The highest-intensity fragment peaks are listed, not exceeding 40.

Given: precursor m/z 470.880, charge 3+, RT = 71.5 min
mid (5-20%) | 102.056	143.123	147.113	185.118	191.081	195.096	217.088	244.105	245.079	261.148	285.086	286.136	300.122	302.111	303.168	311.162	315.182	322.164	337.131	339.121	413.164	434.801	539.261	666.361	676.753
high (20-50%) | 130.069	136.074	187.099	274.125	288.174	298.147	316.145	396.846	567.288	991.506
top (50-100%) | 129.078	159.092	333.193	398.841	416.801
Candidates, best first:
- GADWDEAVAYWK	fairly high
Modifications: none; Molecular formula: C66H87N15O20; Theoretical neutral mass: 1409.6252 Da; Share of listed intensity explained: 27%; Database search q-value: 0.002; Source protein: 3-isopropylmalate dehydratase large subunit (leuC, P58946); Protein's organism: Corynebacterium glutamicum; Observed mass: 1409.618 Da; Residues whose order the peaks leave open: G1-A7, A9-Y10
Fragment ions:
147.113  y1
333.193  y2
567.288  y4
666.361  y5
315.182  y2-18
102.056  immonium E
136.074  immonium Y
159.092  immonium W

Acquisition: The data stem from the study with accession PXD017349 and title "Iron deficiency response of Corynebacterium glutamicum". The sample was sourced from Corynebacterium glutamicum ATCC 13032. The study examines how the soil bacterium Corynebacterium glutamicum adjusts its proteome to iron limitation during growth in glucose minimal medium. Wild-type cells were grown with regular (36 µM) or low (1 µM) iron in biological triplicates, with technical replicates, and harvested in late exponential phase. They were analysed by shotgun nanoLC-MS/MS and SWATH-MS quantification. Experimental condition: strain: ATCC 13032; genotype: wild type; material: cells; medium: glucose minimal medium; time: late exponential phase; treatment: regular iron; dose: 36 µM iron. The protein sample was treated with trypsin for digestion. Mass spectrometer used: TripleTOF 6600.